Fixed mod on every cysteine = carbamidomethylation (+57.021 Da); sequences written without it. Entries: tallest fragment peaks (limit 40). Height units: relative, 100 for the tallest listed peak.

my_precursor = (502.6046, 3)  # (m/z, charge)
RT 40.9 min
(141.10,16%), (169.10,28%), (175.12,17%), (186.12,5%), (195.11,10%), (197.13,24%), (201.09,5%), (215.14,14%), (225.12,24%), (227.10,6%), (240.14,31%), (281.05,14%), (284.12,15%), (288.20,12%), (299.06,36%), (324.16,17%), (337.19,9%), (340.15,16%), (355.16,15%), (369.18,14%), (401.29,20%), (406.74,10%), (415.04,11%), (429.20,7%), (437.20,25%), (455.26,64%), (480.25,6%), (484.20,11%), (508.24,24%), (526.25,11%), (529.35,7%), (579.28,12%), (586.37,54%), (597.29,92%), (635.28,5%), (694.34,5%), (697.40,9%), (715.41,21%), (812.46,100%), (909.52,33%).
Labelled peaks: {"y1": 175.12, "y2": 288.20, "y3": 401.29, "y4": 529.35, "y5": 586.37, "y6": 715.41, "y7": 812.46, "y7^2+": 406.74, "y8": 909.52, "y8^2+": 455.26, "b5": 526.25, "b6": 597.29, "b7": 694.34, "y6-H2O": 697.40, "b2-H2O": 225.12, "b3-H2O": 340.15, "b4-H2O": 437.20, "b5-H2O": 508.24, "b6-H2O": 579.28, "a2": 215.14, "int. PA-CO": 141.10, "int. PA": 169.10, "int. PP": 195.11, "int. PE": 227.10, "int. PAA": 240.14, "int. DPA": 284.12, "int. PPE": 324.16, "int. PAAP": 337.19, "int. DPAA": 355.16}
Candidate: ELDPAAPPEGQLLR
Chance of being right: 99%
Mods: none; Molecular formula: C66H108N18O22; Precursor error: +2.3 ppm; Cleavages seen: 9 of 13; Protein: Nuclear factor erythroid 2-related factor 3 (NFE2L3, Q9Y4A8); Location: 80-93; Neutral mass: 1504.792 Da; Residues whose order the peaks leave open: E1-A5

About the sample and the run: organism=Homo sapiens. Enzymatic digestion was performed using trypsin. MS/MS fragmentation: HCD.